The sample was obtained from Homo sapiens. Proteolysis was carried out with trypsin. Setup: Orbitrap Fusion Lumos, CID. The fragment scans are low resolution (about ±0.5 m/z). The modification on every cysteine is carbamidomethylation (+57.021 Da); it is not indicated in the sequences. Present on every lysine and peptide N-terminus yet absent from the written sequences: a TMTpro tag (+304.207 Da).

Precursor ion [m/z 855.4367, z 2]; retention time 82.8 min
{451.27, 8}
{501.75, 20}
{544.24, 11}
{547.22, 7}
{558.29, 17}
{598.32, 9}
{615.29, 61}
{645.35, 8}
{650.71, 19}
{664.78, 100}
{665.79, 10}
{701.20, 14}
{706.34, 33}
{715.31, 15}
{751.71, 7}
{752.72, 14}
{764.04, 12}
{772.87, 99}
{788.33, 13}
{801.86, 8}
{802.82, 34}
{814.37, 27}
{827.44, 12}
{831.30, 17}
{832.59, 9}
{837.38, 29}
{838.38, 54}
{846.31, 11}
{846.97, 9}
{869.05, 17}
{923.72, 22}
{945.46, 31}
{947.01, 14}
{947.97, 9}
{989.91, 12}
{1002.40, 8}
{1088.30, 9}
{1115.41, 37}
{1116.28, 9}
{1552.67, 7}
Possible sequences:
1. VCHLMGINVTDF | 99%
Mods: only the fixed ones | Chemical formula: C69[13C]7H121N17[15N]2O21S2 | Explained intensity: 53% | Cleavages seen: 9 of 11 | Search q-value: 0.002 | Protein's organism: Homo sapiens | Measured neutral mass: 1708.859 Da | Peptide ends: one end was not made by the enzyme | Stretches of unproven order: V1-H3
Assigned peaks: 701.20: b3+ | 814.37: b4+ | 945.46: b5+ | 1002.40: b6+ | 501.75: b6++ | 1115.41: b7+ | 558.29: b7++ | 615.29: b8++ | 664.78: b9++ | 715.31: b10++ | 772.87: b11++ | 547.22: b2-NH3+ | 846.31: prec-H2O++ | 1116.28: b7+ iso1